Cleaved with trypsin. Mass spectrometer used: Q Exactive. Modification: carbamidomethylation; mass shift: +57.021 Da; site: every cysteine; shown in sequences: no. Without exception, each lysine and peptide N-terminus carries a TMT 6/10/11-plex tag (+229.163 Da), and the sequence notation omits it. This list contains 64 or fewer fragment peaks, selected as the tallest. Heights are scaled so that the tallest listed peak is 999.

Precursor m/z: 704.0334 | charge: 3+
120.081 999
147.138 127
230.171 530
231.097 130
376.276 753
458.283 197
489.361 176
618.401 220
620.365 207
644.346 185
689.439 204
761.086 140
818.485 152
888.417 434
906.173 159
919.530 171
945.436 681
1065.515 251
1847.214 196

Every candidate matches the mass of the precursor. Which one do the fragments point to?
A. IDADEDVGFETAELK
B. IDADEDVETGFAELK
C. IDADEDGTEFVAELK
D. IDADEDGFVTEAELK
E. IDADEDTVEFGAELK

Option D.

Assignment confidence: 99%
Ions assigned:
376.276,y1
489.361,y2
618.401,y3
689.439,y4
818.485,y5
919.530,y6
458.283,b2
644.346,b4
888.417,b6
945.436,b7
231.097,internal TE
120.081,immonium F
230.171,tag ion